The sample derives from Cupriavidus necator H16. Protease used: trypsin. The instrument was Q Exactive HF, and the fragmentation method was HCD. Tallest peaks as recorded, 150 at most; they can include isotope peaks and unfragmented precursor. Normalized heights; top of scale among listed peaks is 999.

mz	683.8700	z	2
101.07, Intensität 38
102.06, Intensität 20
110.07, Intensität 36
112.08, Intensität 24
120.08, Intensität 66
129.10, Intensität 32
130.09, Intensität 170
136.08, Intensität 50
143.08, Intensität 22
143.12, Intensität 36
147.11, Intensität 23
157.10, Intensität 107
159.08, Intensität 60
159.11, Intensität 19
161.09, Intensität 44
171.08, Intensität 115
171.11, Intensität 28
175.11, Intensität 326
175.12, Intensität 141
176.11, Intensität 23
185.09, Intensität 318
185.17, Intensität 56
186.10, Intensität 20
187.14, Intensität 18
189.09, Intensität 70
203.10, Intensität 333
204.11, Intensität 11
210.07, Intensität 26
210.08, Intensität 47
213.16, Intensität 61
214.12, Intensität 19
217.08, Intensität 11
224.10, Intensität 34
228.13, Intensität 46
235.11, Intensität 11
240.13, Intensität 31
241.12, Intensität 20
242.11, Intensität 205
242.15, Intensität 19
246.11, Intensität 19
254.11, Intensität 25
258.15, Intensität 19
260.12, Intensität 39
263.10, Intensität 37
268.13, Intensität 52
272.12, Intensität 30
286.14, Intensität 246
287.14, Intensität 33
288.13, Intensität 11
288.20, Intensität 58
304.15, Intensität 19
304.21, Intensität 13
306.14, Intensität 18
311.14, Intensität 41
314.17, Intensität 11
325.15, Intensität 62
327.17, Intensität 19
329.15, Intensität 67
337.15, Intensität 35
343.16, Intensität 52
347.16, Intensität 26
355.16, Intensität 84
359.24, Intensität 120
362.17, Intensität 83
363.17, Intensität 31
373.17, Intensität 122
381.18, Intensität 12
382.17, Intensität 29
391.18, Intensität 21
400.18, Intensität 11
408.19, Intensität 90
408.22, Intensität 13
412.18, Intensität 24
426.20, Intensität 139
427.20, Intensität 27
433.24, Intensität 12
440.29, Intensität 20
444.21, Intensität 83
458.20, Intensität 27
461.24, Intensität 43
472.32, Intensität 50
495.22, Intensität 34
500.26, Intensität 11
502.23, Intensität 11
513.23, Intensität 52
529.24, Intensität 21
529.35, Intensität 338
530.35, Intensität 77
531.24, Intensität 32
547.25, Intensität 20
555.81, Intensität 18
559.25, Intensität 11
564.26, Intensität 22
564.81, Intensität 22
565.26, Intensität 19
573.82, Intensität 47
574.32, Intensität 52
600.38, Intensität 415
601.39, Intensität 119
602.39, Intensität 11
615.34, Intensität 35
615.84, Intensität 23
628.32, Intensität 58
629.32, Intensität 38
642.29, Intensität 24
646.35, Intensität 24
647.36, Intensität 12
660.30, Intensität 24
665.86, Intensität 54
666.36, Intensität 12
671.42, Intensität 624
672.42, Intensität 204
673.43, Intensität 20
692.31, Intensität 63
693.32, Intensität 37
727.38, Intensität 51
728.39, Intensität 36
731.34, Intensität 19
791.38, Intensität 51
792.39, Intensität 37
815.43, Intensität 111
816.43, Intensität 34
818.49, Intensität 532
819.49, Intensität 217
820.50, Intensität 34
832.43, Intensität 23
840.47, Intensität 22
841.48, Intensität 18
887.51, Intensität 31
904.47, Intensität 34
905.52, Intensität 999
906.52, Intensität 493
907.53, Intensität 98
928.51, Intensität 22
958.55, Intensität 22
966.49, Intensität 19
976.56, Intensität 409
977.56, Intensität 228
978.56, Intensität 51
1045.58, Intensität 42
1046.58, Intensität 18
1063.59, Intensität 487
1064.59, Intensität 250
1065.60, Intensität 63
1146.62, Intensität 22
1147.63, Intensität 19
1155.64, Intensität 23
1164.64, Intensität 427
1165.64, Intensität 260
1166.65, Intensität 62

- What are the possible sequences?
  TTTSASFAAGLALR (confidence 0.99)

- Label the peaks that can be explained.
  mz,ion
120.08,immonium F
143.08,int(AA)
143.12,int(GL-CO)
159.08,int(SA)
161.09,int(TS-CO)
171.08,int(TS-H2O)
171.11,int(GL)
175.11,a2
175.12,y1
176.11,a2 isotope
185.09,b2-H2O
186.10,b2-H2O isotope
189.09,int(TS)
203.10,b2
204.11,b2 isotope
235.11,int(SF)
242.11,int(TSA-H2O)
242.15,int(AGL)
246.11,int(SAS)
260.12,int(TSA)
286.14,b3-H2O
287.14,b3-H2O isotope
288.13,int(ASF-H2O)
288.20,y2
304.15,b3
306.14,int(ASF)
347.16,int(TSAS)
359.24,y3
373.17,b4-H2O
391.18,b4
444.21,b5-H2O
472.32,y4
529.35,y5
530.35,y5 isotope
531.24,b6-H2O
573.82,y12-H2O 2+
574.32,y12-H2O 2+ isotope
600.38,y6
601.39,y6 isotope
602.39,y6 2nd isotope
671.42,y7
672.42,y7 isotope
673.43,y7 2nd isotope
818.49,y8
819.49,y8 isotope
820.50,y8 2nd isotope
887.51,y9-H2O
905.52,y9
906.52,y9 isotope
907.53,y9 2nd isotope
958.55,y10-H2O
976.56,y10
977.56,y10 isotope
978.56,y10 2nd isotope
1045.58,y11-H2O
1046.58,y11-H2O isotope
1063.59,y11
1064.59,y11 isotope
1065.60,y11 2nd isotope
1146.62,y12-H2O
1147.63,y12-H2O isotope
1164.64,y12
1165.64,y12 isotope
1166.65,y12 2nd isotope